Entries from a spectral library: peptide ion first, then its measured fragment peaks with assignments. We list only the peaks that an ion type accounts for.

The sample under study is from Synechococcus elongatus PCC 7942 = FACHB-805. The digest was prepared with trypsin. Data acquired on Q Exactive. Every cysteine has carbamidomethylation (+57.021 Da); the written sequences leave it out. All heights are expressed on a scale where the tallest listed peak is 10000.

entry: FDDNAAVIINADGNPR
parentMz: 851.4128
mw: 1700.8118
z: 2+
productMz: [120.081, 143.118, 158.092, 171.113, 175.119, 185.164, 186.087, 187.071, 213.159, 230.077, 231.061, 235.108, 242.150, 255.145, 257.124, 263.102, 272.171, 284.196, 301.114, 345.104, 350.135, 356.192, 358.136, 369.189, 372.150, 378.129, 386.213, 416.141, 443.236, 475.146, 492.172, 535.213, 546.181, 558.263, 563.210, 617.216, 629.299, 634.245, 716.287, 726.314, 733.311, 743.341, 856.426, 969.510, 1068.578, 1139.616, 1210.647]
RelativeIntensity: [5098, 296, 548, 513, 1038, 273, 1320, 304, 332, 1626, 461, 941, 316, 2556, 1238, 1466, 2812, 315, 1799, 1239, 649, 418, 273, 601, 909, 1215, 366, 1843, 8833, 764, 482, 318, 801, 792, 1685, 964, 1108, 1093, 524, 593, 414, 3787, 5889, 10000, 6016, 4832, 1026]
ion: ["imm F", "int(AV-CO)", "y1-NH3+", "int(AV)", "y1+", "int(VI-CO)", "int(NA)", "int(AD)", "int(VI)", "int(DN)", "int(DD)", "a2+", "int(AAV)", "y2-NH3+", "int(NAA)", "b2+", "y2+", "int(AVI)", "int(DNA)", "int(DDN)", "a3+", "int(NAAV)", "int(NADG)", "y3-NH3+", "int(DNAA)", "b3+", "y3+", "int(DDNA)", "y4+", "b4-NH3+", "b4+", "a5+", "b5-NH3+", "y5+", "b5+", "b6-NH3+", "y6+", "b6+", "b7-NH3+", "y7-NH3+", "b7+", "y7+", "y8+", "y9+", "y10+", "y11+", "y12+"]
Assignment confidence: confident

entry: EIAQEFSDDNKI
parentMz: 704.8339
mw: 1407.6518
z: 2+
productMz: [101.071, 102.055, 120.081, 132.102, 157.133, 185.128, 200.103, 203.066, 207.112, 215.139, 217.097, 225.123, 230.077, 230.113, 235.107, 240.098, 243.134, 243.145, 243.170, 249.123, 258.108, 259.108, 260.197, 277.118, 296.160, 300.083, 313.187, 314.171, 318.093, 329.145, 357.212, 374.240, 405.177, 424.219, 432.136, 442.229, 465.161, 472.240, 489.266, 553.261, 587.264, 604.294, 674.299, 691.324, 821.366, 838.393, 949.423, 950.411, 967.434, 1077.479, 1078.470, 1095.488, 1149.513, 1166.532]
RelativeIntensity: [1181, 705, 1957, 206, 271, 251, 3091, 214, 164, 10000, 108, 942, 105, 272, 281, 270, 2246, 803, 194, 177, 881, 261, 917, 232, 1420, 180, 729, 274, 612, 1217, 321, 1049, 103, 345, 296, 110, 334, 258, 465, 274, 109, 441, 419, 1143, 265, 1322, 228, 267, 841, 208, 409, 163, 171, 792]
ion: ["imm Q", "a1+", "imm F", "y1+", "int(IA-CO)", "int(IA)", "int(AQ)", "int(SD)", "int(FS-CO)", "a2+", "int(FS-H2O)", "b2-H2O+", "int(DN)", "int(QE-CO)", "int(FS)", "int(QE-H2O)", "b2+", "int(NK)", "y2-NH3+", "int(EF-CO)", "int(QE)", "int(EF-H2O)", "y2+", "int(EF)", "b3-H2O+", "int(SDD-H2O)", "int(IAQ)", "b3+", "int(SDD)", "int(AQE)", "y3-NH3+", "y3+", "int(QEF)", "b4-H2O+", "int(SDDN)", "b4+", "int(FSDD)", "y4-NH3+", "y4+", "b5-H2O+", "y5-NH3+", "y5+", "y6-NH3+", "y6+", "y7-NH3+", "y7+", "y8-H2O+", "y8-NH3+", "y8+", "y9-H2O+", "y9-NH3+", "y9+", "y10-NH3+", "y10+"]
Assignment confidence: confident

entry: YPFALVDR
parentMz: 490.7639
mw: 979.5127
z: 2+
productMz: [112.087, 120.081, 136.076, 157.134, 158.092, 175.119, 185.128, 185.165, 191.118, 213.160, 217.133, 219.113, 233.128, 245.128, 261.123, 273.119, 290.145, 316.165, 332.197, 372.189, 389.214, 409.232, 429.249, 502.298, 573.335, 703.381, 720.403, 817.455]
RelativeIntensity: [376, 7676, 10000, 611, 793, 6338, 699, 399, 484, 325, 6284, 1104, 2452, 2749, 1205, 1298, 632, 2169, 822, 502, 1768, 1670, 310, 2705, 8301, 294, 8916, 1926]
ion: ["imm R-NH3", "imm F", "imm Y", "int(AL-CO)", "y1-NH3+", "y1+", "int(AL)", "int(LV-CO)", "int(FA-CO)", "int(LV)", "int(PF-CO)", "int(FA)", "a2+", "int(PF)", "b2+", "y2-NH3+", "y2+", "int(PFA)", "int(FAL)", "y3-NH3+", "y3+", "y7++", "int(PFAL)", "y4+", "y5+", "y6-NH3+", "y6+", "y7+"]
Assignment confidence: confident